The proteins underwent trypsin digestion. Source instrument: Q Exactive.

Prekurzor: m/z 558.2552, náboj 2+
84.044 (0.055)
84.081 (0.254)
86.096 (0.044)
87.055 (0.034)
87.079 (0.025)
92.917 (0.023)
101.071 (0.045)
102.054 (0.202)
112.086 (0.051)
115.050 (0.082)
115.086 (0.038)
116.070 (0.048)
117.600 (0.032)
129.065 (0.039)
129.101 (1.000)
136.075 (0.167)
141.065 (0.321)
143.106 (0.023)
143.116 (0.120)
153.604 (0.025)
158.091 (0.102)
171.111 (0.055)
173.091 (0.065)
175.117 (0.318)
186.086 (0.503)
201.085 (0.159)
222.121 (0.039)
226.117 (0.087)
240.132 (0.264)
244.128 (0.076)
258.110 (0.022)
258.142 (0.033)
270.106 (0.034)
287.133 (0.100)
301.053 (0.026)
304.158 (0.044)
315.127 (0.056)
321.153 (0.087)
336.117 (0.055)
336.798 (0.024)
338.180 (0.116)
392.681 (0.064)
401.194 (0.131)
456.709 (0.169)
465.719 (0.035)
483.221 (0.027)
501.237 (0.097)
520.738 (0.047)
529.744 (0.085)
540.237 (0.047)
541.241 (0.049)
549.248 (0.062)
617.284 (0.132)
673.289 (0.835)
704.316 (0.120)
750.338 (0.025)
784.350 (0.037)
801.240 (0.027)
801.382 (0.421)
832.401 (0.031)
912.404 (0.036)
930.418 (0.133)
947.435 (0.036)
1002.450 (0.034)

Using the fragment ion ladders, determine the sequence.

From precursor m/z 558.2552 and charge 2+, the neutral mass comes to 1114.496 Da.

We read the y series from the C-terminus, starting from water plus a proton (19.018):
y1 175.117: +156.099 = R
y2 338.180: +163.063 = Y
y3 501.237: +163.057 = Y
y5 673.289: +172.052 = a gap that fits D + G (order open)
y6 801.382: +128.093 = K
y7 930.418: +129.036 = E
Gap from the last y ion to MH+: 185.09 = a gap that fits A + N, or G + Q (order open)

b ladder (N-terminus first), start = proton (1.007):
b ion 115.050: +114.043 = maybe N, or G + G
b ion 186.086: +71.036 = A
b ion 315.127: +129.041 = E

Combined: <gap 114.043>AEK<gap 172.052>YYR. These steps give only the mass of each gap.

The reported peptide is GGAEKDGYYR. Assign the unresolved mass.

114.043: GG, 114.043 by calculation
172.052: DG, 172.048 by calculation
Whole peptide: calculated 1114.504 Da, measured 1114.496.

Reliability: firm, 99%
What each peak is:
175.117: y1 +R
338.180: y2 +Y
501.237: y3 +Y
673.289: y5 +DG
801.382: y6 +K
401.194: y6++
930.418: y7 +E
465.719: y7++
529.744: y9++ +GA
115.050: b2 +GG
186.086: b3 +A
315.127: b4 +E
321.153: y2-NH3
541.241: y4-NH3
784.350: y6-NH3
392.681: y6-NH3++
456.709: y7-H2O++
520.738: y9-H2O++
540.237: b6-H2O
87.055: a2
158.091: a3
287.133: a4
549.248: precursor-H2O++
101.071: int(GA-CO)
129.065: int(GA)
173.091: int(AE-CO)
201.085: int(AE)
240.132: int(EK-H2O)
244.128: int(KD)
258.142: int(EK)
336.117: int(DGY)
84.044: imm(E-H2O)
84.081: imm(K-NH3)
102.054: imm(E)
112.086: imm(R-NH3)
136.075: imm(Y)